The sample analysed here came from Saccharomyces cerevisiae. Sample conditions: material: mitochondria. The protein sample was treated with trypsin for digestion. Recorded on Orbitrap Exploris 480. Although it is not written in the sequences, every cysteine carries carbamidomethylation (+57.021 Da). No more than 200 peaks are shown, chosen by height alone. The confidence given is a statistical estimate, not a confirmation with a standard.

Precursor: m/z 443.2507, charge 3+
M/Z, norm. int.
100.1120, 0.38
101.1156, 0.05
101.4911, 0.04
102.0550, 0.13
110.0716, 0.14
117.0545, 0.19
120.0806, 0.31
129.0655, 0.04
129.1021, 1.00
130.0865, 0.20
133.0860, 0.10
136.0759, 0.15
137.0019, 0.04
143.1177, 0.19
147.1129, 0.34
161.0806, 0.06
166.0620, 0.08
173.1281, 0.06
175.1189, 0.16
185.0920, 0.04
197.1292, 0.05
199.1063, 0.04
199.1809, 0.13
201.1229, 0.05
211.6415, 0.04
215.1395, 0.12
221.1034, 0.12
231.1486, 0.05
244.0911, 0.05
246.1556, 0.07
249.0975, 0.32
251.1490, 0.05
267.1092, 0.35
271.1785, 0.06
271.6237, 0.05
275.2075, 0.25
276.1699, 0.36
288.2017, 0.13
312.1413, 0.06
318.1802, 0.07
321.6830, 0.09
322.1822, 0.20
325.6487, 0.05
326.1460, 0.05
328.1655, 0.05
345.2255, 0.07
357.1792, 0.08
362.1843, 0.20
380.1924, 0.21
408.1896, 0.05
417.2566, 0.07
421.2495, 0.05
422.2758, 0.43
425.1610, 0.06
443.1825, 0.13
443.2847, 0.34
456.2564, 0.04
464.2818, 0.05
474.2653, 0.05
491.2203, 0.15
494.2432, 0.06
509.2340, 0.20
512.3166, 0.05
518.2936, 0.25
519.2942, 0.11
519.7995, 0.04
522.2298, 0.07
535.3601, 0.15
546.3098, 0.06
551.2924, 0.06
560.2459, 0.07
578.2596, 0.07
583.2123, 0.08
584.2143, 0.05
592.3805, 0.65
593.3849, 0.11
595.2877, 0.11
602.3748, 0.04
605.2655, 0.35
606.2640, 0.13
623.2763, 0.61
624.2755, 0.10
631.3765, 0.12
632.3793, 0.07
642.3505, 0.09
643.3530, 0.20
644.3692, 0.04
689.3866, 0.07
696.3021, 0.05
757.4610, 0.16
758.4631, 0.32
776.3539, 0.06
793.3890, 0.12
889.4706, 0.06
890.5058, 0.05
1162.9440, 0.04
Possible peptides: {"EHLENLGIFKK": "near certain, 99%"}
Mods: none | Elemental formula: C61H98N16O17 | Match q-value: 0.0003 | Protein match: Succinate/fumarate mitochondrial transporter (SFC1, P33303) | Residues: 302-312 | Species: Saccharomyces cerevisiae
Fragment assignments:
a1: 102.0550
immonium H: 110.0716
immonium F: 120.0806
y1-H2O: 129.1021
y1-NH3: 130.0865
y1: 147.1129
y3++: 211.6415
int(EN): 244.0911
b2-H2O: 249.0975
int(HL): 251.1490
b2: 267.1092
y2: 275.2075
int(FK): 276.1699
b5++: 312.1413
int(GIF): 318.1802
int(LEN): 357.1792
b3-H2O: 362.1843
b3: 380.1924
y3: 422.2758
b4-H2O: 491.2203
b4: 509.2340
y4: 535.3601
y5: 592.3805
y5 M+1: 593.3849
b5-H2O: 605.2655
b5-H2O M+1: 606.2640
b5: 623.2763
b5 M+1: 624.2755
b7-NH3: 776.3539
b7: 793.3890